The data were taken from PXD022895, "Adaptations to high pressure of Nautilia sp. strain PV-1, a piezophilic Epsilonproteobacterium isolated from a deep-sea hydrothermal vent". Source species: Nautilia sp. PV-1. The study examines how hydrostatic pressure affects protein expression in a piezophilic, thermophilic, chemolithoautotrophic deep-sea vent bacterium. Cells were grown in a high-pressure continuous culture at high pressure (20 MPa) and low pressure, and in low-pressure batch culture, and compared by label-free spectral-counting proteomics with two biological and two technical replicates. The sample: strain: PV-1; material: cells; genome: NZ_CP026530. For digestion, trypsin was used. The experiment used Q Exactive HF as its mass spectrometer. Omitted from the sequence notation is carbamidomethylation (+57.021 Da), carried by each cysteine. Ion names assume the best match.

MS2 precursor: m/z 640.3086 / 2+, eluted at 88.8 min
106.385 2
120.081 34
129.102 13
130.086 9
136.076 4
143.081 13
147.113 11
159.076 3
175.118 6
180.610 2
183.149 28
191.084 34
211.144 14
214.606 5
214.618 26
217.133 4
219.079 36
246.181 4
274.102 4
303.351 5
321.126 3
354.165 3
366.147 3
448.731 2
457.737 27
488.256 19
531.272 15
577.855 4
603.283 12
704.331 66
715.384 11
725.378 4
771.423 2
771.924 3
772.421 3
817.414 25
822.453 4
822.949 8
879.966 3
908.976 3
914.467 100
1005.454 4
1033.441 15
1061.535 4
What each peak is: 175.118 [y1] | 488.256 [y4] | 603.283 [y5] | 704.331 [y6] | 817.414 [y7] | 914.467 [y8] | 457.737 [y8(2+)] | 1061.535 [y9] | 531.272 [y9(2+)] | 219.079 [b2] | 366.147 [b3] | 448.731 [y8-H2O(2+)] | 191.084 [a2] | 183.149 [int PI-CO] | 211.144 [int PI] | 120.081 [imm(F)]
Top hit: SMFPITDAQNR
Reliability: confident
PTMs: none; Formula: C54H86N16O18S; Calculated monoisotopic mass: 1278.6027 Da; Precursor error: -0.0 ppm; Matched intensity: 71%; Cleavages seen: 7 of 10